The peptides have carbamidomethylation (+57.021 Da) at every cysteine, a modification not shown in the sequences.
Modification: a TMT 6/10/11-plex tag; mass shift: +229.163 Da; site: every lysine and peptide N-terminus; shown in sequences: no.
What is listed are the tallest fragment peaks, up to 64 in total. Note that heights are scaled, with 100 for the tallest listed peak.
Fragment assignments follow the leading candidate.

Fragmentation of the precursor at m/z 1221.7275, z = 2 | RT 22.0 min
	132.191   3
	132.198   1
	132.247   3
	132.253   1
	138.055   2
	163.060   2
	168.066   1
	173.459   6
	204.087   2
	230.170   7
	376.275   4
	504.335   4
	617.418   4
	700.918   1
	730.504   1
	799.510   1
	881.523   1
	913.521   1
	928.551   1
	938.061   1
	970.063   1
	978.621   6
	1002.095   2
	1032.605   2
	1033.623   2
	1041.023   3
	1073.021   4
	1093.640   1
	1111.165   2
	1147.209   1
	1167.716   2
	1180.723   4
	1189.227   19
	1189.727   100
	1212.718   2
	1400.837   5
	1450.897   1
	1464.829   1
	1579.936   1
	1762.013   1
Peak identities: {"y(1) +K": 376.275, "y(2) +Q": 504.335, "y(3) +L": 617.418, "y(4) +I": 730.504, "y(6) +FT": 978.621, "y(7) +D": 1093.640, "y(8) +K": 1450.897, "y(9) +E": 1579.936, "y(11)^2 +KE": 1033.623, "b(6)": 1464.829, "b(9)^2 +FTI": 913.521, "b(10)^2 +L": 970.063, "b(3)-CH4SO": 799.510, "b(4)-CH4SO": 928.551, "b(6)-CH4SO": 1400.837, "parent-CH4SO^2": 1189.727, "parent-H2O^2": 1212.718, "tag ion": 230.170}
Best match: M[+15.9949]KEEKDFTILQK (90%)
Mods: oxidation on M1
Error: +1.2 ppm
Explained intensity: 69%
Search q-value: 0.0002
Measured neutral mass: 2441.440 Da
Order not fixed by the main ion series: K2-E3, F7-T8

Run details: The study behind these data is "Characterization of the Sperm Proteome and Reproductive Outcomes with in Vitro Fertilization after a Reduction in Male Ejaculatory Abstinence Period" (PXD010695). The analysed material came from Homo sapiens. Sample conditions: material: sperm from semen; clinical group: normal. Proteins were digested with trypsin. The peptide ions were fragmented by HCD; the mass spectrometer was Orbitrap Fusion.